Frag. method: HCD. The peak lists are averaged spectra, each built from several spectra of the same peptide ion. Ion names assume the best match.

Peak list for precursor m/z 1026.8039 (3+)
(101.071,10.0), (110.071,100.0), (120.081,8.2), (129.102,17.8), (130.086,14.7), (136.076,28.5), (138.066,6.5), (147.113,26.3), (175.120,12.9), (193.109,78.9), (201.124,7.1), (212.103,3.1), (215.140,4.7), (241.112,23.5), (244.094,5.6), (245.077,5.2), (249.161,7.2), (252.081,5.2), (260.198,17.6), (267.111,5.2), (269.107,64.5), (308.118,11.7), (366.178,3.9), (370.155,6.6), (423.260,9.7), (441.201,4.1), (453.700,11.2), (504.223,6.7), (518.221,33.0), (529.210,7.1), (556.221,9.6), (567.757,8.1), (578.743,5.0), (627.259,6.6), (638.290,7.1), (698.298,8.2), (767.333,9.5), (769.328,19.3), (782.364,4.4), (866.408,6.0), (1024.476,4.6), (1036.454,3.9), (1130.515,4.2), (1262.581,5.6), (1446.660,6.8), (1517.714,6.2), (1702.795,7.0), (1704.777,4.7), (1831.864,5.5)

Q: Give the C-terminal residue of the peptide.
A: The residue is lysine (K).

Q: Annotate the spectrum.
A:
  110.071 imm H
  269.107 b2
  518.221 b10²⁺
  136.076 imm Y
  147.113 y1
  241.112 a2
  769.328 b8
  129.102 y1-H2O
  260.198 y2
  130.086 y1-NH3
  453.700 b9²⁺
  101.071 imm Q
  423.260 y3
  556.221 b5
  698.298 b7
  567.757 b11²⁺
  1702.795 y15
  1446.660 y12
  504.223 y8-NH3²⁺
  370.155 b3
  627.259 b6
  1517.714 y13
  1831.864 y16
  245.077 int. DE
  267.111 int. HE
  1024.476 y8
  782.364 y6
  441.201 b4
  366.178 int. HEV

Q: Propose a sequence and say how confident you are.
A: HMTADAAAHEVIEGQASALEELDDEYLK with a sodium ion in place of a proton (+21.982 Da) (unlocalised)
Chance of being right: 99%

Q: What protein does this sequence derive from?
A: Phosphoenolpyruvate-protein phosphotransferase (ptsI, P08839), residues 97 to 124.